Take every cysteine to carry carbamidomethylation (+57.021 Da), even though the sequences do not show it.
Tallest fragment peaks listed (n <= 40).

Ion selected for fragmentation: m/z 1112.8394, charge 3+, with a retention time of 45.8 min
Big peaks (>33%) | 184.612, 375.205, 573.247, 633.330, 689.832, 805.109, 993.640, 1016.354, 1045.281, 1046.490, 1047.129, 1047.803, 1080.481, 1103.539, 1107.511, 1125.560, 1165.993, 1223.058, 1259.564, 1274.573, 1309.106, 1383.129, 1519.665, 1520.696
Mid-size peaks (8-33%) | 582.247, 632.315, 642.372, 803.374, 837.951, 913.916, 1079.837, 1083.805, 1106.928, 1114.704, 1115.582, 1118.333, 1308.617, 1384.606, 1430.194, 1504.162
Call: TVMENFVAFVDKCCAADDKEGCFVLEGPK
Match probability: 60%
Measured neutral mass: 3335.496 Da
Ion assignments:
689.832: y12(2+)
1165.993: b20(2+)
642.372: y6
632.315: y11(2+)
803.374: b7-H2O

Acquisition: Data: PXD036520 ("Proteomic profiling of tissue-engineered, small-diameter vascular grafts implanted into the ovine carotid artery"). Source species: Ovis aries. Proteins were digested with trypsin. Analysis was carried out on timsTOF Pro.